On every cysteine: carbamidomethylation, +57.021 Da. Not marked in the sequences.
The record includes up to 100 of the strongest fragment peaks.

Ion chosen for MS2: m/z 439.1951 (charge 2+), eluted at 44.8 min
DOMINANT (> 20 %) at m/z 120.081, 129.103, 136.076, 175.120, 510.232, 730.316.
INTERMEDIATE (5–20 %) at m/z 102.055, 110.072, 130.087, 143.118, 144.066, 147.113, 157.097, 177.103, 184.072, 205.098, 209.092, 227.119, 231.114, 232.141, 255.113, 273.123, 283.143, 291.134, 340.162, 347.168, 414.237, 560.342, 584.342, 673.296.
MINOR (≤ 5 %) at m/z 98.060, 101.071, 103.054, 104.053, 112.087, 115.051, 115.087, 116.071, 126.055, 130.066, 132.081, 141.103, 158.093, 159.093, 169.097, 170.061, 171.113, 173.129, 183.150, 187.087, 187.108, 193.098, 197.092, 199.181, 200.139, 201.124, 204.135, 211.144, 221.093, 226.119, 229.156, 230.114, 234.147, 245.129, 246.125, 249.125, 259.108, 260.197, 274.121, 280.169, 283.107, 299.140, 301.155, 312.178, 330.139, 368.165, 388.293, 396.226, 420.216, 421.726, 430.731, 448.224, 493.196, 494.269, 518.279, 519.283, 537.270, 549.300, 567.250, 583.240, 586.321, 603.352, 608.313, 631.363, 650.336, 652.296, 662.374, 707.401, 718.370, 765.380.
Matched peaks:
imm(R-NH3): 112.087
imm(F): 120.081
imm(Y): 136.076
y1-NH3: 158.093
y1: 175.120
a2: 177.103
b2-H2O: 187.087
internal GY-CO: 193.098
b2: 205.098
internal GY: 221.093
y2-NH3: 273.123
y3-NH3: 330.139
y3: 347.168
b3: 368.165
y4: 510.232
y5: 673.296
y6: 730.316
Assignment: FGYYGDR
Posterior probability: 98%
Other candidates: none
Chemical formula: C41H52N10O12
Mass error: -1.1 ppm
Explained intensity: 47%
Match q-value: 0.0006
Protein's organism: Bombyx mori

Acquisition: Sampled organism(s): Bombyx mori. The sample: material: whole animal; time: pupa, day 3 post-pupation; stage: pupa. Proteins were proteolysed with trypsin. The spectra come from Orbitrap Exploris 480, and fragmentation was by HCD.